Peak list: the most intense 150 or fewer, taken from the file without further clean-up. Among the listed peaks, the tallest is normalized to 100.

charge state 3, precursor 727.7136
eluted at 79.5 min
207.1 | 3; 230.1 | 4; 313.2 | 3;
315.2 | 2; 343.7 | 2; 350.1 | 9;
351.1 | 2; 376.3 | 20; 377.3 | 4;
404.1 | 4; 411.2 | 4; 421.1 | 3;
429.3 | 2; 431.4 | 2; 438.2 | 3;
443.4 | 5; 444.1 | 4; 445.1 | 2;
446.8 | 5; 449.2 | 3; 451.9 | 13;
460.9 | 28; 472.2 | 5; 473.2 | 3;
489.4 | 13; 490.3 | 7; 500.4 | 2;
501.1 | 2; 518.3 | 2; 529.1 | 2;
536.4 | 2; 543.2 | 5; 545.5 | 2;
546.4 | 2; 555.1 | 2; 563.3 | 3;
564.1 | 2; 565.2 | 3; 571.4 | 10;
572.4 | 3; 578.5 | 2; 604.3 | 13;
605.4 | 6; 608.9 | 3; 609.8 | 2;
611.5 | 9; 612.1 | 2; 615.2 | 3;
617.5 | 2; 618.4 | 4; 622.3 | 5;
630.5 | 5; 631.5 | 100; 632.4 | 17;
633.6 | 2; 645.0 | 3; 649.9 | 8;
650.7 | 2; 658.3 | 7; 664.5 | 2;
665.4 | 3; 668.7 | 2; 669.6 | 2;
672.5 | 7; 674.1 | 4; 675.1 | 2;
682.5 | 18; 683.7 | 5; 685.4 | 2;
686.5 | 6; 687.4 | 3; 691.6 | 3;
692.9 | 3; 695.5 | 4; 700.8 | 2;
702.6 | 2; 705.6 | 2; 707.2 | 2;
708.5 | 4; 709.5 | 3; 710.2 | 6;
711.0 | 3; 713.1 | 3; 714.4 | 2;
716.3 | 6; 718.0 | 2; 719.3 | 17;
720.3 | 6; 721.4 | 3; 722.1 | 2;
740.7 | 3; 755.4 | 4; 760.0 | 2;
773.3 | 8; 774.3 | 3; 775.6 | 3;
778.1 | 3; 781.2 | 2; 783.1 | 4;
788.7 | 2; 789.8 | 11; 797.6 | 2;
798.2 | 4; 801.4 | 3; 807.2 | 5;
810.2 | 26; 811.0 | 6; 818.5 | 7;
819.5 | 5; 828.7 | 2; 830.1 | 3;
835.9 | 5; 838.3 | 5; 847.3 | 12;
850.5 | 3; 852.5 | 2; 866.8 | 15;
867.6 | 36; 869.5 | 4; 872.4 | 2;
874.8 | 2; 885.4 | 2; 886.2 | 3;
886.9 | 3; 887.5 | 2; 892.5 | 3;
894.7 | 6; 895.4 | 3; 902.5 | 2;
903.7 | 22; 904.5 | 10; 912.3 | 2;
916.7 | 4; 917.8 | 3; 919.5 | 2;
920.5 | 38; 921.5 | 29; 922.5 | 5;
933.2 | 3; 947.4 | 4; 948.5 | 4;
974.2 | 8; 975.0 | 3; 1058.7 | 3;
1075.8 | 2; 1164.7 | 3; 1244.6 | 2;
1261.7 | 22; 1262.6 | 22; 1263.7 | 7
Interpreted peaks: 207.1 is a2, 350.1 is b3, 351.1 is b3 13C, 376.3 is y1, 377.3 is y1 13C, 449.2 is b4, 460.9 is b6++, 489.4 is y2, 604.3 is y3, 605.4 is y3 13C, 611.5 is y12+++, 631.5 is y9++, 682.5 is b10++, 719.3 is y4, 720.3 is y4 13C, 789.8 is b12++, 810.2 is y10++, 818.5 is y5, 847.3 is b13++, 866.8 is y11++, 902.5 is b6-H2O, 903.7 is b14++, 920.5 is b6, 947.4 is y6, 974.2 is y13++, 1164.7 is y8, 1261.7 is y9, 1262.6 is y9 13C
Proposed sequence: SFDVNK[TMT6plex]PGC[Carbamidomethyl]EVDDLK[TMT6plex]
Match confidence: near certain, 99%
Mods: a TMT 6/10/11-plex tag on K6, carbamidomethylation on C9 and a TMT 6/10/11-plex tag on K15
Elemental formula: C89[13C]8H155N21[15N]2O31S
Calculated mass: 2180.1189 Da
Cleavages seen: 12 of 14
Order not fixed by the main ion series: S1-F2, G8-C9

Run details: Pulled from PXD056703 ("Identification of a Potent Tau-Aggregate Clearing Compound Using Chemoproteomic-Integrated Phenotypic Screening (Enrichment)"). Derived from Homo sapiens. Sample details: strain: SH-SY5Y; material: cell lysate; extract: streptavidin enrichment of probe-labelled proteins. Digestion of the proteins employed trypsin. The spectra come from Orbitrap Fusion Lumos, and fragmentation was by CID. Fragments were measured at unit resolution, so match them within 0.5 m/z.